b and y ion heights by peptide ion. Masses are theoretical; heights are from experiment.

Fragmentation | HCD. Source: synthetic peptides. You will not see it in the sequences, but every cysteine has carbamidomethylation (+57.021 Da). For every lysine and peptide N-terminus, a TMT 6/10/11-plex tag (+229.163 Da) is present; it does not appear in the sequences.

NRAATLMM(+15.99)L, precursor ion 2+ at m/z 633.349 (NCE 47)
* '132.102' '25' (y1)
* '279.137' '11' (y2)
* '321.698' '11' (b4^2+)
* '344.213' '20' (b1)
* '372.222' '100' (b5^2+)
* '428.764' '78' (b6^2+)
* '494.284' '33' (b7^2+)
* '500.314' '22' (b2)
* '571.351' '8' (b3)
* '642.388' '17' (b4)
* '743.436' '57' (b5)
* '856.520' '48' (b6)
* '987.561' '11' (b7)

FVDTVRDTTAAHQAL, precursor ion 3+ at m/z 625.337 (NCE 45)
* '132.102' '34' (y1)
* '203.139' '9' (y2)
* '377.239' '51' (b1)
* '474.279' '12' (b6^2+)
* '476.307' '30' (b2)
* '531.793' '30' (b7^2+)
* '582.317' '9' (b8^2+)
* '591.334' '100' (b3)
* '610.331' '6' (y6)
* '632.840' '56' (b9^2+)
* '668.359' '85' (b10^2+)
* '692.382' '43' (b4)
* '703.878' '41' (b11^2+)
* '772.407' '4' (b12^2+)
* '791.450' '22' (b5)
* '1335.711' '3' (b10)

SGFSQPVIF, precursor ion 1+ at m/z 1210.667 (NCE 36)
* '279.170' '6' (y2)
* '317.202' '11' (b1)
* '374.224' '19' (b2)
* '475.292' '3' (y4)
* '521.292' '44' (b3)
* '608.324' '65' (b4)
* '690.382' '13' (y6)
* '736.383' '100' (b5)
* '833.435' '17' (b6)
* '932.504' '26' (b7)
* '1045.588' '5' (b8)

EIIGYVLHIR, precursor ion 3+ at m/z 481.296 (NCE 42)
* '175.119' '44' (y1)
* '213.135' '28' (y3^2+)
* '269.677' '7' (y4^2+)
* '288.203' '26' (y2)
* '319.211' '1' (y5^2+)
* '359.213' '100' (b1)
* '425.262' '51' (y3)
* '472.297' '95' (b2)
* '538.346' '62' (y4)
* '585.381' '29' (b3)
* '637.414' '25' (y5)
* '642.402' '96' (b4)
* '800.478' '5' (y6)
* '805.466' '21' (b5)
* '857.499' '12' (y7)
* '904.534' '3' (b6)

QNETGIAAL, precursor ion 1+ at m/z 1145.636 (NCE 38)
* '358.229' '56' (b1)
* '444.282' '19' (y5)
* '472.272' '42' (b2)
* '601.314' '66' (b3)
* '674.372' '18' (y7)
* '702.362' '36' (b4)
* '759.383' '100' (b5)
* '872.468' '45' (b6)
* '943.505' '25' (b7)
* '1014.542' '10' (b8)

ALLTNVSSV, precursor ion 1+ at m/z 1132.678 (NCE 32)
* '292.150' '1' (y3)
* '301.207' '54' (b1)
* '414.291' '100' (b2)
* '527.375' '96' (b3)
* '628.423' '58' (b4)
* '742.466' '96' (b5)
* '841.534' '60' (b6)
* '928.567' '24' (b7)
* '1015.599' '9' (b8)

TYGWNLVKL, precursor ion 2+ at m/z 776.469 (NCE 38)
* '331.218' '100' (b1)
* '489.360' '86' (y2)
* '494.281' '36' (b2)
* '551.303' '36' (b3)
* '588.428' '36' (y3)
* '701.512' '19' (y4)
* '710.921' '30' (b8^2+)
* '737.382' '21' (b4)
* '815.555' '21' (y5)
* '851.425' '43' (b5)
* '964.509' '32' (b6)
* '1001.635' '7' (y6)
* '1058.656' '14' (y7)
* '1063.577' '24' (b7)
* '1221.719' '12' (y8)

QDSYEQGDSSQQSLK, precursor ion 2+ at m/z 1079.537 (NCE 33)
* '358.229' '38' (b1)
* '376.276' '86' (y1)
* '473.256' '100' (b2)
* '489.360' '26' (y2)
* '560.288' '25' (b3)
* '576.392' '37' (y3)
* '704.450' '17' (y4)
* '723.351' '22' (b4)
* '832.509' '9' (y5)
* '852.394' '36' (b5)
* '919.541' '9' (y6)
* '980.452' '23' (b6)
* '1006.573' '57' (y7)
* '1037.474' '6' (b7)
* '1121.600' '6' (y8)
* '1152.501' '40' (b8)
* '1178.621' '18' (y9)
* '1239.533' '5' (b9)
* '1306.680' '11' (y10)
* '1326.565' '3' (b10)
* '1435.723' '7' (y11)
* '1454.623' '4' (b11)
* '1582.682' '3' (b12)
* '1598.786' '3' (y12)
* '1669.714' '2' (b13)
* '1685.818' '6' (y13)
* '1782.798' '2' (b14)
* '1800.845' '2' (y14)

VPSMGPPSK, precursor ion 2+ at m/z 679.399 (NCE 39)
* '329.239' '100' (b1)
* '357.721' '1' (y5^2+)
* '376.276' '20' (y1)
* '426.291' '3' (b2)
* '463.308' '5' (y2)
* '513.323' '8' (b3)
* '515.284' '6' (y8^2+)
* '560.361' '25' (y3)
* '644.364' '7' (b4)
* '657.413' '55' (y4)
* '701.385' '10' (b5)
* '714.435' '42' (y5)
* '845.475' '13' (y6)
* '932.507' '9' (y7)
* '1029.560' '65' (y8)

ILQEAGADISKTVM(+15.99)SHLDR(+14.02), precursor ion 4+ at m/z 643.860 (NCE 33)
* '189.135' '41' (y1)
* '277.656' '9' (y4^2+)
* '343.254' '48' (b1)
* '417.246' '15' (y3)
* '456.338' '87' (b2)
* '478.264' '11' (y10^3+)
* '515.959' '23' (y11^3+)
* '554.305' '30' (y4)
* '577.980' '21' (y13^3+)
* '584.397' '66' (b3)
* '596.987' '16' (y14^3+)
* '620.666' '30' (y15^3+)
* '641.337' '24' (y5)
* '673.377' '14' (y9^2+)
* '713.440' '95' (b4)
* '716.893' '93' (y10^2+)
* '773.435' '41' (y11^2+)
* '784.477' '44' (b5)
* '788.372' '56' (y6)
* '792.972' '9' (b11^2+)
* '830.948' '86' (y12^2+)
* '841.498' '33' (b6)
* '843.496' '24' (b12^2+)
* '866.467' '22' (y13^2+)
* '887.440' '25' (y7)
* '894.977' '100' (y14^2+)
* '930.496' '34' (y15^2+)
* '988.488' '13' (y8)
* '1027.562' '47' (b8)

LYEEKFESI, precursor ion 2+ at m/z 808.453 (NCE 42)
* '132.102' '2' (y1)
* '219.134' '4' (y2)
* '343.254' '100' (b1)
* '506.318' '44' (b2)
* '561.334' '16' (b5^2+)
* '634.868' '8' (b6^2+)
* '635.360' '56' (b3)
* '699.389' '13' (b7^2+)
* '742.906' '3' (b8^2+)
* '764.403' '45' (b4)
* '852.503' '13' (y5)
* '981.545' '10' (y6)
* '1110.588' '10' (y7)
* '1273.651' '10' (y8)

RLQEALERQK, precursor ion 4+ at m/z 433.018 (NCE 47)
* '193.639' '31' (b1^2+)
* '250.181' '4' (b2^2+)
* '314.211' '19' (b3^2+)
* '330.721' '11' (y3^2+)
* '376.276' '72' (y1)
* '378.732' '100' (b4^2+)
* '386.271' '10' (b1)
* '395.243' '15' (y4^2+)
* '409.245' '6' (b8^3+)
* '414.250' '65' (b5^2+)
* '451.785' '14' (y5^2+)
* '470.793' '22' (b6^2+)
* '487.303' '45' (y6^2+)
* '499.355' '42' (b2)
* '504.334' '29' (y2)
* '535.314' '19' (b7^2+)
* '551.825' '7' (y7^2+)
* '615.854' '3' (y8^2+)
* '627.414' '3' (b3)
* '672.396' '4' (y9^2+)
* '756.457' '20' (b4)
* '827.494' '16' (b5)
* '940.578' '3' (b6)
* '1069.620' '3' (b7)

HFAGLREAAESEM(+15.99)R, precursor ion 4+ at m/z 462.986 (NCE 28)
* '175.119' '6' (y1)
* '184.118' '13' (b1^2+)
* '257.652' '41' (b2^2+)
* '269.618' '10' (y4^2+)
* '293.171' '29' (b3^2+)
* '304.519' '2' (b6^3+)
* '321.682' '4' (b4^2+)
* '322.154' '20' (y2)
* '347.533' '5' (b7^3+)
* '367.229' '100' (b1)
* '371.212' '19' (b8^3+)
* '394.891' '22' (b9^3+)
* '437.905' '24' (b10^3+)
* '451.197' '12' (y3)
* '456.274' '1' (b6^2+)
* '466.916' '4' (b11^3+)
* '494.905' '4' (y13^3+)
* '509.930' '1' (b12^3+)
* '514.298' '13' (b2)
* '520.796' '4' (b7^2+)
* '538.229' '35' (y4)
* '556.314' '30' (b8^2+)
* '591.833' '75' (b9^2+)
* '604.290' '6' (y10^2+)
* '632.801' '83' (y11^2+)
* '642.356' '6' (b4)
* '656.354' '39' (b10^2+)
* '667.272' '9' (y5)
* '668.320' '42' (y12^2+)
* '699.870' '8' (b11^2+)
* '738.309' '1' (y6)
* '741.854' '5' (y13^2+)
* '764.391' '3' (b12^2+)

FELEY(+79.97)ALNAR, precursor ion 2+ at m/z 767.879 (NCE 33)
* '175.119' '100' (y1)
* '246.156' '59' (y2)
* '360.199' '44' (y3)
* '377.239' '68' (b1)
* '473.283' '10' (y4)
* '506.281' '98' (b2)
* '544.320' '12' (y5)
* '619.365' '41' (b3)
* '748.408' '76' (b4)
* '787.350' '39' (y6)
* '916.392' '18' (y7)
* '991.438' '39' (b5)
* '1029.476' '56' (y8)
* '1062.475' '66' (b6)
* '1158.519' '17' (y9)
* '1175.559' '43' (b7)
* '1289.602' '29' (b8)
* '1360.639' '33' (b9)